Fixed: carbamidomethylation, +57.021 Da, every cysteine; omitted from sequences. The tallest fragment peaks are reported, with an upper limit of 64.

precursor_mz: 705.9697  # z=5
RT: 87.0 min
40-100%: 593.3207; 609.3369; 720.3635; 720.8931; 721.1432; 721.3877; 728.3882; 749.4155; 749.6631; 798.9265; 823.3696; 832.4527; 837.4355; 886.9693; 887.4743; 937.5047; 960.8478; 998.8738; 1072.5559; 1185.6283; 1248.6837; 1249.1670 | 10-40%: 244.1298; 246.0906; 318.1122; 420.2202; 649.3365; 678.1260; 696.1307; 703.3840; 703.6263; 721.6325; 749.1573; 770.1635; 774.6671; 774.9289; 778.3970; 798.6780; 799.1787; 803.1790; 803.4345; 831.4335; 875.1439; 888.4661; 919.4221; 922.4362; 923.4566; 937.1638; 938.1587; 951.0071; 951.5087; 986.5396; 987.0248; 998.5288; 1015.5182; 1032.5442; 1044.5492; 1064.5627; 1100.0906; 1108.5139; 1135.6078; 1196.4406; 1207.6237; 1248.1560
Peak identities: 609.3369 (y5) | 1207.6237 (y10) | 837.4355 (y13(2+)) | 886.9693 (y14(2+)) | 951.0071 (y15(2+)) | 986.5396 (y16(2+)) | 1064.5627 (y18(2+)) | 1100.0906 (y19(2+)) | 1135.6078 (y20(2+)) | 1248.1560 (y22(2+)) | 832.4527 (y22(3+)) | 875.1439 (y23(3+)) | 937.1638 (y25(3+)) | 960.8478 (y26(3+)) | 998.5288 (y27(3+)) | 318.1122 (b3) | 887.4743 (y14(2+) M+1) | 937.5047 (y25(3+) M+1) | 951.5087 (y15(2+) M+1)
Assignment: DAMNTLAADKPQAAGVAKVFYRDIEQLTVYAR 0.90
Modifications: none | Bonds covered: 15 of 31 | Protein's organism: Ectocarpus siliculosus

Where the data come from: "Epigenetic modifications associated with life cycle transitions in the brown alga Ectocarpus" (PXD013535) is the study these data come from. The sample was obtained from Ectocarpus siliculosus. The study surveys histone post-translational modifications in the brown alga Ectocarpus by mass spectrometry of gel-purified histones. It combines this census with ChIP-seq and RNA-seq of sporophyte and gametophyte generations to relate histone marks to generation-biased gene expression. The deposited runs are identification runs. The sample: strain: Ec32; material: histones from isolated nuclei; extract: acid-extracted histones, SDS-PAGE gel band, protease digest. Digestion protease: trypsin. The peptide ions were fragmented by HCD; the mass spectrometer was Q Exactive HF-X.